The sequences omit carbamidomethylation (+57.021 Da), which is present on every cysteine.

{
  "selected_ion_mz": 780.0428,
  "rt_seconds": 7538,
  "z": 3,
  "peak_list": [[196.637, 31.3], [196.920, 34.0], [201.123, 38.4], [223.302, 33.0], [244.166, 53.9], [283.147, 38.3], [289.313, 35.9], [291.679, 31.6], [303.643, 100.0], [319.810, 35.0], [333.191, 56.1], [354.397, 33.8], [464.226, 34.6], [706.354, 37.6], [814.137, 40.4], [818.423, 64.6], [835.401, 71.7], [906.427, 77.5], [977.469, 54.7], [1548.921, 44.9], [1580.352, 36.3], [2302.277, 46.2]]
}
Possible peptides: {"YHSLGLFPMDSLAAEIEGTMR": "highly likely"}
Modifications: none | Chemical formula: C103H160N26O32S2 | Calculated mass: 2337.1133 Da | Mass error: -2.9 ppm | Matched intensity: 33% | From protein: Trafficking kinesin-binding protein 1 (TRAK1, Q9UPV9) | Precursor neutral mass: 2337.107 Da
What each peak is:
y8 906.427
y7 835.401
b7 818.423
y9 977.469
y6 706.354
y4 464.226

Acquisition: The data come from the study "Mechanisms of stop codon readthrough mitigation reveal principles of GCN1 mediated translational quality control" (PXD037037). Organisms in this study: Caenorhabditis elegans and Homo sapiens. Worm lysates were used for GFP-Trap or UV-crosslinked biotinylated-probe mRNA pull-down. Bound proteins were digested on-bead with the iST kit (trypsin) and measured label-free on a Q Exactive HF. The protease used was trypsin. Peptides were fragmented with HCD and the spectra were recorded on Q Exactive HF.